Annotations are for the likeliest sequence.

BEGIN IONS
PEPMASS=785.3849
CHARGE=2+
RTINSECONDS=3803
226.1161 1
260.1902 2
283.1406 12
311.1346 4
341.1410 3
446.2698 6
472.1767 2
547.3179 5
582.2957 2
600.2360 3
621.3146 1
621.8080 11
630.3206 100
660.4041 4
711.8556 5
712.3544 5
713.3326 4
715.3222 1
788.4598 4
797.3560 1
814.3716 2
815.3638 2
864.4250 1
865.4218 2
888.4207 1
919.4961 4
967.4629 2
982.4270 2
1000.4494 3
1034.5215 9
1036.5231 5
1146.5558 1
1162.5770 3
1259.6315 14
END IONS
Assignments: 630.3206 [y(10) 2+]; 1259.6315 [y(10)]; 283.1406 [a(2)]; 621.8080 [y(10)-NH3 2+]; 1034.5215 [y(8)]; 446.2698 [y(3)]; 712.3544 [y(11) 2+ isotope]; 711.8556 [y(11) 2+]; 547.3179 [y(4)]; 919.4961 [y(7)]; 660.4041 [y(5)]; 788.4598 [y(6)]; 311.1346 [b(2)]; 600.2360 [int(PQDMQ)]; 1162.5770 [y(9)]; 341.1410 [int(PQD)]; 260.1902 [y(2)]; 226.1161 [int(PQ)]; 621.3146 [y(10)-H2O 2+]
Best candidate: FYPQDMQLTWLK
Certainty: 0.99
Chemical formula: C75H108N16O19S | Mass error: -9.2 ppm | Cleavages seen: 10 of 11 | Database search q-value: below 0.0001 | Order not fixed by the main ion series: L11-K12

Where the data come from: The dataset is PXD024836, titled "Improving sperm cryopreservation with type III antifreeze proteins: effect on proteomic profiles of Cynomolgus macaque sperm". The sample: organism: Macaca fascicularis; material: sperm. Cleaved with trypsin. Note that the instrument was timsTOF Pro.